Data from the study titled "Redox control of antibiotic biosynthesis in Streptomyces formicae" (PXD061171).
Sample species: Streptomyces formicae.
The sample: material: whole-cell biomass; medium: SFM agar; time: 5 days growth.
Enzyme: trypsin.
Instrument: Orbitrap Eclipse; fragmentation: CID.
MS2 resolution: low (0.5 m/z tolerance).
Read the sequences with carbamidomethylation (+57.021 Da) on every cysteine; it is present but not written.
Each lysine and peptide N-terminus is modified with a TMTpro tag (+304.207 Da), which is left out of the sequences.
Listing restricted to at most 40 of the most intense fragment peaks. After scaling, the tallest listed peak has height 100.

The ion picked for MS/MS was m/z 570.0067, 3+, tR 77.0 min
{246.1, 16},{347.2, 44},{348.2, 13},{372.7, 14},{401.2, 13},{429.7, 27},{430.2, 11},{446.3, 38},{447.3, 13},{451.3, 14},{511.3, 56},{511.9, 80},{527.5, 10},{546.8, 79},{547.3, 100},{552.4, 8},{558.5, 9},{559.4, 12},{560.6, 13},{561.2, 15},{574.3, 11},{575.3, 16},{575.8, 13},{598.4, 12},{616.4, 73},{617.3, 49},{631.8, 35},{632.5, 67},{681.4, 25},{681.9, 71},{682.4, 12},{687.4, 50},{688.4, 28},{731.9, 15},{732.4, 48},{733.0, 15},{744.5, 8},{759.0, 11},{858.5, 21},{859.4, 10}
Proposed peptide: AVVIGGGYAGLVTAR
Chance of being right: 99%
Alternative assignments: none close
Modified residues: only the fixed ones
Elemental formula: C71[13C]7H131N19[15N]2O21
Mass error: -1.2 ppm
Bonds covered: 9 of 14
Precursor neutral mass: 1706.998 Da
Ion assignments: 246.1 = y2, 347.2 = y3, 446.3 = y4, 559.4 = y5, 616.4 = y6, 687.4 = y7, 574.3 = b3, 744.5 = b5, 858.5 = b7, 429.7 = b7++, 546.8 = b9++, 575.3 = b10++, 631.8 = b11++, 681.9 = b12++, 731.9 = b13++, 511.3 = y11++ or b8++, 688.4 = y7 M+1, 859.4 = b7 M+1